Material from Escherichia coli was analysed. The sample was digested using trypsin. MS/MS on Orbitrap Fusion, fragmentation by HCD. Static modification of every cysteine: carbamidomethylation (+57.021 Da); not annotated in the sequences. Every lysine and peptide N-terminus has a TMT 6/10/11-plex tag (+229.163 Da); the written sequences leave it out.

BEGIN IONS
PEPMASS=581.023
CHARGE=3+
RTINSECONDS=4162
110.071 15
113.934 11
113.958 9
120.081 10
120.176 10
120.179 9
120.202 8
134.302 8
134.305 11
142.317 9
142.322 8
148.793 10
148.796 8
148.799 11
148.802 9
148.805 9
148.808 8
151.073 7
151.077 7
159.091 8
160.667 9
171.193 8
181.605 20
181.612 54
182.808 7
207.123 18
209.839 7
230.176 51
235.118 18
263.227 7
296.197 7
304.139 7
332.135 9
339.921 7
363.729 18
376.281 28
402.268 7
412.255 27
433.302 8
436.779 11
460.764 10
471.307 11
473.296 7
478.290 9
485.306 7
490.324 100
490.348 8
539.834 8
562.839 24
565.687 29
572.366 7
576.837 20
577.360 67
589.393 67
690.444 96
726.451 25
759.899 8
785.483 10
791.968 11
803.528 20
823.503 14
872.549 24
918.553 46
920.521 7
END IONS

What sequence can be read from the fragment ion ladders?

The precursor has m/z 581.023 and charge 3+, which gives a neutral mass of 1740.047 Da.

y ladder (C-terminus first), start = water + proton (19.018):
y1 376.281: +357.263 = K(+229.16)
y2 490.324: +114.043 = N
y3 589.393: +99.069 = V
y4 726.451: +137.058 = H
y5 823.503: +97.052 = P
Going from the last y ion to the whole peptide (MH+): 917.55 = an open gap

The b series goes from the N-terminus, and its starting value is a proton (1.007):
b2 478.290: +477.283 = perhaps F + T, after taking off the terminal +229.16 (order unknown)
b3 577.360: +99.070 = V
b4 690.444: +113.084 = L/I
b5 803.528: +113.084 = L/I
b6 918.553: +115.025 = a gap consistent with D

Reading, N- to C-terminus: [gap 477.283]VLL[gap 115.025]PHVNK (unresolved stretches are given as masses). Any L could be I.

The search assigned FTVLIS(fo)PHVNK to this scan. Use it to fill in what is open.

The gap of 477.283 is (tmt)-FT, calculated 477.279.
The gap of 115.025 is S(fo), calculated 115.027.
Whole peptide: calculated 1740.034 Da, measured 1740.047.

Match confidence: 90%
Labelled peaks:
  490.324 y2
  690.444 b4
  577.360 b3
  589.393 y3
  918.553 b6
  376.281 y1
  412.255 y5^2+
  726.451 y4
  803.528 b5
  576.837 b8^2+
  235.118 int(PH)
  207.123 int(PH-CO)
  363.729 y4^2+
  110.071 imm H
  823.503 y5
  120.081 imm F
  460.764 y6-H2O^2+
  478.290 b2
  473.296 y2-NH3
  920.521 y6-H2O
  572.366 y3-NH3